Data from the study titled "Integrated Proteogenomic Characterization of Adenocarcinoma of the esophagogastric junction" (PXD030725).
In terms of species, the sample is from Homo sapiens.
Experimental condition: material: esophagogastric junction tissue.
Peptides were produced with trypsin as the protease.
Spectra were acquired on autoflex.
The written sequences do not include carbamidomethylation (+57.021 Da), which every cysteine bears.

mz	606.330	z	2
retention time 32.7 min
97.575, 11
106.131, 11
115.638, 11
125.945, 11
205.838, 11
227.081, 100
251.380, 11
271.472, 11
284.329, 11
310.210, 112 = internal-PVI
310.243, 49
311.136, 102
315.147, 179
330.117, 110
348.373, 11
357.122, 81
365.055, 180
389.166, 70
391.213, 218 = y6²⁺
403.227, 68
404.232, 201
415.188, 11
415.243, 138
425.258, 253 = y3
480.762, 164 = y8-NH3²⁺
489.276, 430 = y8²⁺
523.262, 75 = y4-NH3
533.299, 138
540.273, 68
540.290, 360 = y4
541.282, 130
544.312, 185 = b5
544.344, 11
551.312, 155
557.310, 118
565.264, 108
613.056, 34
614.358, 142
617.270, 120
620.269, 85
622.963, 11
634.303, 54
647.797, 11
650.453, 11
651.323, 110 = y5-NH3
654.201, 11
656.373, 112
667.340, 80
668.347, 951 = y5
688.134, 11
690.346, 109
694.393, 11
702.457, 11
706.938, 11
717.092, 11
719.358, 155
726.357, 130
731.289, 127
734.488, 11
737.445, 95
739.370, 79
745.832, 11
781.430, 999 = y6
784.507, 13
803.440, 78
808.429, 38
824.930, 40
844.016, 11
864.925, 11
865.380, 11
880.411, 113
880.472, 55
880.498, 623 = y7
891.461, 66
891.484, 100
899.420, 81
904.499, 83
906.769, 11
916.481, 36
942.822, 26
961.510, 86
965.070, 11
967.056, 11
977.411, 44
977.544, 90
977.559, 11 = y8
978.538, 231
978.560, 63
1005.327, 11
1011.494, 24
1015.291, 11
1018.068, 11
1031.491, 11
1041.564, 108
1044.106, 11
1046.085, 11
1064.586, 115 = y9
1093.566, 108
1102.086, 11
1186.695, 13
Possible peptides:
1) FSPVIQDHLR | 0.99
Elemental formula: C55H86N16O15 | Bond coverage: 7 of 9 | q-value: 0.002 | Protein match: Spatacsin (SPG11, Q96JI7) | Protein positions: 1395-1404 | Peptide ends: one end was not made by the enzyme | Stretches of unproven order: H8-R10